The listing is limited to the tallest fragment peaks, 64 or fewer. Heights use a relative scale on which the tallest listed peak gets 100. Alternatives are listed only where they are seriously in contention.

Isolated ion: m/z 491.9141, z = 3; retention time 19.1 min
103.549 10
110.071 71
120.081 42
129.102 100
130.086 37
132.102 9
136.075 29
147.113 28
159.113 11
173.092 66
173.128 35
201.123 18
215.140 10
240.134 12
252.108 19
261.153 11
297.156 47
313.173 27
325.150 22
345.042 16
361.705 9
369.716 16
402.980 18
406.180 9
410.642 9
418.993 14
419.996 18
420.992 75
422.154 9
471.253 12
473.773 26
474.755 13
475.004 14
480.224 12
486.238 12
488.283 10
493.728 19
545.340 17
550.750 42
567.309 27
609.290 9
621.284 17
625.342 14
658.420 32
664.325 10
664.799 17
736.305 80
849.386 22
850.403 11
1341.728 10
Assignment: RMFADDLHNLNK
Est. probability: 99%
Alternatives: none close
Molecular formula: C63H100N20O19S
Calculated mass: 1472.7194 Da
Mass error: +0.7 ppm
Backbone bonds with an ion: 7 of 11
Protein match: Large ribosomal subunit protein mL51 (MRPL51, Q4U2R6)
Protein's organism: Homo sapiens
Order not shown by the fragments: R1-D5
Fragment annotation: {"110.071": "immonium H", "120.081": "immonium F", "129.102": "y1-H2O", "130.086": "y1-NH3", "147.113": "y1", "261.153": "y2", "313.173": "y5(2+)", "369.716": "y6(2+)", "471.253": "y4-NH3", "486.238": "parent-NH3(3+)", "488.283": "y4", "493.728": "b8(2+)", "550.750": "b9(2+)", "621.284": "b5", "625.342": "y5", "736.305": "b6", "849.386": "b7"}

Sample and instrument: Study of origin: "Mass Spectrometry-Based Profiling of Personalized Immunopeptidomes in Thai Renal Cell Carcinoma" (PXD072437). The biological source of the sample is Homo sapiens. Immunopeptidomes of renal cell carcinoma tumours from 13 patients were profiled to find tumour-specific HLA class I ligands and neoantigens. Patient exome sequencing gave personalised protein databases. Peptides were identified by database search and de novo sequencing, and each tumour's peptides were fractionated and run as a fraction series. Sample conditions: material: kidney tumour tissue; clinical group: renal cell carcinoma; extract: HLA class I immunopeptides (W6/32 immunoprecipitation); fraction: 2. The peptides went into the measurement without being digested by a protease. Source instrument: Q Exactive HF.